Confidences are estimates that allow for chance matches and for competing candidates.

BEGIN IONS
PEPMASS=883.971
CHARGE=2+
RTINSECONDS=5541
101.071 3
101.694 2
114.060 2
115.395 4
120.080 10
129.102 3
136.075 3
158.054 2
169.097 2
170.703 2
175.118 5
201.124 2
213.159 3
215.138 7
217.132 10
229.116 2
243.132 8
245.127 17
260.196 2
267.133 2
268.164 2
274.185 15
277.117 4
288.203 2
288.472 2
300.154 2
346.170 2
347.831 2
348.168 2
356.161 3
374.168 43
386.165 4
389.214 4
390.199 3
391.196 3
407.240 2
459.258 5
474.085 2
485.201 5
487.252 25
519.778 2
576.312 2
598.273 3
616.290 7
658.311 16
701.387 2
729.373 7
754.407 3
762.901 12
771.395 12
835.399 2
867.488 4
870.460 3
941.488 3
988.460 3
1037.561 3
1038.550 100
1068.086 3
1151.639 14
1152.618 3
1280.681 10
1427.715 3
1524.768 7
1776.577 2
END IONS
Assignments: 175.12: y1, 274.19: y2, 389.21: y3, 658.31: y6, 771.40: y7, 870.46: y8, 1038.55: y10, 519.78: y10²⁺, 1151.64: y11, 1280.68: y12, 762.90: y14²⁺, 243.13: b2, 487.25: b4, 616.29: b5, 729.37: b6, 215.14: a2, 459.26: a4, 701.39: a6, 169.10: int. PA, 213.16: int. VL, 217.13: int. PF-CO, 245.13: int. PF, 268.16: int. PAV, 277.12: int. FE, 356.16: int. EPF-H2O, 374.17: int. EPF, 390.20: int. FEL, 120.08: F immonium
Rank 1: IEPFELPAVLGPN[+0.9840]DVR
Probability correct: 0.95
Mods: deamidation on N13
Matched intensity: 78%
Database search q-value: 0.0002
Protein match: Enoyl reductase (ER) domain-containing protein (AXG93_2528s2020, A0A176WPT1)
Location: 34-49
Organism: Marchantia polymorpha
Neutral mass: 1765.927 Da
Stretches of unproven order: I1-E2, P3-F4, P7-A8, G11-N13

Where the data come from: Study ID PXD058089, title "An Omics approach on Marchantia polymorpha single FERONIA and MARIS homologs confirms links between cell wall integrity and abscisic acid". The biological material was derived from Marchantia polymorpha. Sample conditions: run type: fraction series; material: thallus with rhizoids; pooled conditions: Tak-1, Tak-2, Mpfer-1, Mpmri-1; extract: strong cation exchange fractionation; fraction: SCX fraction 6. Enzyme: trypsin. Fragmentation: HCD; instrument: Q Exactive Plus.